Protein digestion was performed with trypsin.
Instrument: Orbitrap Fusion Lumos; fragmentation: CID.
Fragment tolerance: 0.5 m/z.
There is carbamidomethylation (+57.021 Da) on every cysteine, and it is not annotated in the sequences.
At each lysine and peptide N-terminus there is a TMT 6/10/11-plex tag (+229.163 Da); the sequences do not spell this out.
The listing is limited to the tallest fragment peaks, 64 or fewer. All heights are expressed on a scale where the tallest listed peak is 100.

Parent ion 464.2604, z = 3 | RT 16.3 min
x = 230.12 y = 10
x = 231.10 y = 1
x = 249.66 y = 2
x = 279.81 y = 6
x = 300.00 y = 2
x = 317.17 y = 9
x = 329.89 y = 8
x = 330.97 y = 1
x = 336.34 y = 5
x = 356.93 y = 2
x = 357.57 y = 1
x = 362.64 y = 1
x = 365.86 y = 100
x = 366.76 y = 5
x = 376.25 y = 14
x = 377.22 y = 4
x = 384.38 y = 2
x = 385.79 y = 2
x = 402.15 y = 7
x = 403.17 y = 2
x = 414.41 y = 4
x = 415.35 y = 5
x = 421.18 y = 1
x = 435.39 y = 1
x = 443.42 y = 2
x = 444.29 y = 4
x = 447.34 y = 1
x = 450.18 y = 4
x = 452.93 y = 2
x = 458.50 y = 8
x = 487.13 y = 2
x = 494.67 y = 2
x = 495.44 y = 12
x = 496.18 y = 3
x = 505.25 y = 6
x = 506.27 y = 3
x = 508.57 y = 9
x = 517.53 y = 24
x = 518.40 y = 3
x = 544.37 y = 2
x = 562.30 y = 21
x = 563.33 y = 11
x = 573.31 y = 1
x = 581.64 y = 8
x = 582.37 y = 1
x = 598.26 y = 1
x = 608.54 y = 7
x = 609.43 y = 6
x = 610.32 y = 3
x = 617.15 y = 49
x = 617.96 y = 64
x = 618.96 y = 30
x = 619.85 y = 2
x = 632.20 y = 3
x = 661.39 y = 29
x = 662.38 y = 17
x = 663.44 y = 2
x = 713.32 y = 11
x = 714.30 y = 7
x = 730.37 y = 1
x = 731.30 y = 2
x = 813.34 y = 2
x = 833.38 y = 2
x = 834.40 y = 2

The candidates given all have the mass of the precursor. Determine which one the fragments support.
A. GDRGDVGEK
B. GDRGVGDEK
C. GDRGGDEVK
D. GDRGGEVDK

Answer: A
Series b and y, matched ions: 14 for A, 11 for B, 8 for C and 7 for D.

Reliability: 0.98
Explained peaks:
279.81	b_3(2+)
365.86	b_5(2+)
376.25	y_1
377.22	y_1+i
402.15	b_2
403.17	b_2+i
415.35	b_6(2+)
458.50	parent-H2O(3+)
495.44	y_7(2+)
505.25	y_2
506.27	y_2+i
508.57	b_8(2+)
562.30	y_3
661.39	y_4
713.32	b_5-NH3
833.38	y_6